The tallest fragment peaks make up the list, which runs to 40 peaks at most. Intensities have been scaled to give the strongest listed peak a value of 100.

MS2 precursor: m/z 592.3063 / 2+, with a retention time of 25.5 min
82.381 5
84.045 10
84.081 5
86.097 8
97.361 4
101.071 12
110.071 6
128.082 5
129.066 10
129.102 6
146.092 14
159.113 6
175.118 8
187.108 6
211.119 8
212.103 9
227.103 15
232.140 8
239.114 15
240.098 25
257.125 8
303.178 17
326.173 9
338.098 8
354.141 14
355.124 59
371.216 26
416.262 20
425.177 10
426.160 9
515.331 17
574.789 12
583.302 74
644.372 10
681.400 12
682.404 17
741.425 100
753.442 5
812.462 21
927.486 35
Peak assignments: 84.045 E-H2O immonium, 86.097 L/I immonium, 101.071 a1, 129.066 internal-AG, 175.118 y1, 227.103 internal-PE, 232.140 y2, 239.114 b2-H2O, 240.098 b2-NH3, 257.125 b2, 303.178 y3, 326.173 internal-PEV, 354.141 b3-H2O, 355.124 b3-NH3, 371.216 y7++, 416.262 y4, 425.177 b4-H2O, 426.160 b4-NH3, 515.331 y5, 583.302 prec-H2O++, 644.372 y6, 741.425 y7, 812.462 y8, 927.486 y9
What it could be:
#1 QQDAPEVIAGR | near certain
PTMs: none
Elemental formula: C49H82N16O18
Calculated monoisotopic mass: 1182.5993 Da
Explained intensity: 81%
Bond coverage: 9 of 10
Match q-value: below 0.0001
Protein match: Guanylate kinase (gmk, A1B908)
Protein positions: 142-152
Taxon: Paracoccus denitrificans

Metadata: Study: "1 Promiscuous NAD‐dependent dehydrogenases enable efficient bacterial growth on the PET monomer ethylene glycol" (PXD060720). Organism(s): Paracoccus denitrificans SD1. The protein sample was treated with trypsin for digestion. The fragmentation method was HCD, and the measurements were made on Orbitrap Exploris 480.